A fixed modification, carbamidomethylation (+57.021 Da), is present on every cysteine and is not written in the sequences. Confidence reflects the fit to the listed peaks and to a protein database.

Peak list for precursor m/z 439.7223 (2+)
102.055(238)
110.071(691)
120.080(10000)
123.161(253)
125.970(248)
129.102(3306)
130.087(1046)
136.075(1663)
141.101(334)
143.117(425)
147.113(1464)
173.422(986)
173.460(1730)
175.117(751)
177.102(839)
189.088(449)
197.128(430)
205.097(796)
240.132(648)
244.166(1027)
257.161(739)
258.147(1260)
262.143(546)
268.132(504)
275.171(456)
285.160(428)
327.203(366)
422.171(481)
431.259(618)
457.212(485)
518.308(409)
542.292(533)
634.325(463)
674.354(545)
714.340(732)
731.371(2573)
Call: FGNEK(fo)QK (confidence 90%)
PTMs: formylation on K5
Elemental formula: C38H59N11O13
Theoretical neutral mass: 877.4294 Da
Mass error: +0.8 ppm
Taxon: Fusobacterium nucleatum
Precursor neutral mass: 877.430 Da
Marked peaks: imm(E) = 102.055, imm(F) = 120.080, y1-H2O = 129.102, y1-NH3 = 130.087, y1 = 147.113, a2 = 177.102, b2 = 205.097, y2-H2O = 257.161, y2-NH3 = 258.147, y2 = 275.171, y3 = 431.259, y4-H2O = 542.292, y5 = 674.354, y6-NH3 = 714.340, y6 = 731.371

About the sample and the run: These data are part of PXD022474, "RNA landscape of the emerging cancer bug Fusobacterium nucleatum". The sample comes from Fusobacterium nucleatum subsp. nucleatum ATCC 23726. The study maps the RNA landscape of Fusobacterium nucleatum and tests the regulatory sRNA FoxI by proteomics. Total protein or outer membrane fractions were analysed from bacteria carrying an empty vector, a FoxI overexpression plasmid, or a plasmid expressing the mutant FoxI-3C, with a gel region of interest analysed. Conditions of this sample: strain: ATCC 23726. Cleaved with trypsin. Mass spectrometer: Orbitrap Fusion. Fragmentation method: HCD.